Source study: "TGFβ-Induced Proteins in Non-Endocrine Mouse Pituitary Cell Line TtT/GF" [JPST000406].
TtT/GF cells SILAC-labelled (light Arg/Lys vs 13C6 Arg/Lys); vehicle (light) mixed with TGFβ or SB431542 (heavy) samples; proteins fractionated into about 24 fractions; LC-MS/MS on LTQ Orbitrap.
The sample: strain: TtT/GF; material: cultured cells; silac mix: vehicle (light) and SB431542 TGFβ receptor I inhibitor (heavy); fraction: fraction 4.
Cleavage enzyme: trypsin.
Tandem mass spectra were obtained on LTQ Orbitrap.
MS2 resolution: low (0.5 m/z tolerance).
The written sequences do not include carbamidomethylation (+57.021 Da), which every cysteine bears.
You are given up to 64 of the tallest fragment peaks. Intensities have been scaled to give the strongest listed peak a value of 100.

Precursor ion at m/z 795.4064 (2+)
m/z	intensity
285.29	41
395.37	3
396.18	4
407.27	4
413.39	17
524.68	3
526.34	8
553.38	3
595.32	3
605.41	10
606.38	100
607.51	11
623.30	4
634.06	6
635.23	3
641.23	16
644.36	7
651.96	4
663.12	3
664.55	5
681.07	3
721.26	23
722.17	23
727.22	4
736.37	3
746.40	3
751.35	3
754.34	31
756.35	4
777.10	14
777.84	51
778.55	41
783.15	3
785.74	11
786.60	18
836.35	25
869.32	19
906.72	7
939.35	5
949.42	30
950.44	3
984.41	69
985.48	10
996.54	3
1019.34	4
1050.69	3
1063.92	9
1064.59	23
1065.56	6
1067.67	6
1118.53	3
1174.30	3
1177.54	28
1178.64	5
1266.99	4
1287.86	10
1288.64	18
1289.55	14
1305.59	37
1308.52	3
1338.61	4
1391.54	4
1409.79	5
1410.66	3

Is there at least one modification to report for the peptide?
Yes. What should be reported: a heavy SILAC label on R13.

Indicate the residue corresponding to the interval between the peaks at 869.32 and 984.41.
The gap is 115.09, which matches aspartate (D), residue mass 115.03.

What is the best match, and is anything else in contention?
  FHQLDIDDPQSIR(+6): 0.99

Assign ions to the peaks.
b3-NH3+ (396.18), b4+ (526.34), b10++ (605.41), y5+ (606.38), y5+ iso1 (607.51), b5-H2O+ (623.30), b5+ (641.23), y6+ (721.26), y12++ (722.17), b6-H2O+ (736.37), b6+ (754.34), parent-H2O++ (786.60), y7+ (836.35), b7+ (869.32), y8+ (949.42), y8+ iso1 (950.44), b8+ (984.41), b8+ iso1 (985.48), y9+ (1064.59), y9+ iso1 (1065.56), y10+ (1177.54), y10+ iso1 (1178.64), y11-NH3+ (1288.64), y11-NH3+ iso1 (1289.55), y11+ (1305.59), b12-H2O+ (1391.54)